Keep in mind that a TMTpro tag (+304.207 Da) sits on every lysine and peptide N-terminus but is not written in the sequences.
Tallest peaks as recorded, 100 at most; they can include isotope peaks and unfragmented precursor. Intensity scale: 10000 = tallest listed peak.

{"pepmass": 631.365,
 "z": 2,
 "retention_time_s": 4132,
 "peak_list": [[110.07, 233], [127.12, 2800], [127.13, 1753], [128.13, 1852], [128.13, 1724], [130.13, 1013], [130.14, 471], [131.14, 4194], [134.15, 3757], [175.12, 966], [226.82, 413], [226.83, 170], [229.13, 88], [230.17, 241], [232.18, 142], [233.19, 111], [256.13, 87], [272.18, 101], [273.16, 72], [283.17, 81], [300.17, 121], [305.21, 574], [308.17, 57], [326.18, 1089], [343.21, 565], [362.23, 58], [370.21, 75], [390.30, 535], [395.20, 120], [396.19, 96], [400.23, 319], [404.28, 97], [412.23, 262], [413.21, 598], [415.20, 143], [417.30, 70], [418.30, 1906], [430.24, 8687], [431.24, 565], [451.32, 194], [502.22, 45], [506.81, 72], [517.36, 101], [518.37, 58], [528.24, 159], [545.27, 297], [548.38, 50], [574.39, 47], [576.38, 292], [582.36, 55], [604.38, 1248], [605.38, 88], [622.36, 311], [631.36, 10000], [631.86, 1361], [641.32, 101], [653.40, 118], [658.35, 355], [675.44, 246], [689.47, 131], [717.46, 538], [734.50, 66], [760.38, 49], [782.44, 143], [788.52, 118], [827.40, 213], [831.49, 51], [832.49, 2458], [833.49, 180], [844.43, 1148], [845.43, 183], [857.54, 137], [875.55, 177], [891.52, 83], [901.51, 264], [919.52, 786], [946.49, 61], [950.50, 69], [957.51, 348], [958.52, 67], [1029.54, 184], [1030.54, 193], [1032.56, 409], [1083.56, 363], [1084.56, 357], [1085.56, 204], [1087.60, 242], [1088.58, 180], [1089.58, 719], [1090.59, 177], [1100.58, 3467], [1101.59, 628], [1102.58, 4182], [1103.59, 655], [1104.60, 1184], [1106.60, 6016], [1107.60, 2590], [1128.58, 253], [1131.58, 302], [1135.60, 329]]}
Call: LWIDSPAR
Estimated probability: 0.99
Backbone bonds with an ion: 6 of 7 | Measured neutral mass: 1260.715 Da
Peaks accounted for: 175.12 (y1) | 343.21 (y3) | 430.24 (y4) | 545.27 (y5) | 658.35 (y6) | 844.43 (y7) | 418.30 (b1) | 604.38 (b2) | 717.46 (b3) | 832.49 (b4) | 919.52 (b5) | 229.13 (y2-NH3) | 326.18 (y3-NH3) | 412.23 (y4-H2O) | 413.21 (y4-NH3) | 528.24 (y5-NH3) | 641.32 (y6-NH3) | 827.40 (y7-NH3) | 901.51 (b5-H2O) | 390.30 (a1) | 576.38 (a2) | 689.47 (a3) | 891.52 (a5) | 622.36 (prec-H2O++) | 631.36 (prec++) | 256.13 (int. SPA) | 272.18 (int. WI-CO) | 300.17 (int. WI) | 415.20 (int. WID) | 305.21 (tag ion) | 127.12 (tag reporter) | 127.13 (tag reporter) | 128.13 (tag reporter) | 128.13 (tag reporter) | 130.13 (tag reporter) | 130.14 (tag reporter) | 131.14 (tag reporter) | 134.15 (tag reporter) | 431.24 (y4 isotope) | 605.38 (b2 isotope) | 631.86 (prec++ isotope) | 833.49 (b4 isotope) | 845.43 (y7 isotope)

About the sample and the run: Cleaved with trypsin. Recorded on Orbitrap Fusion Lumos.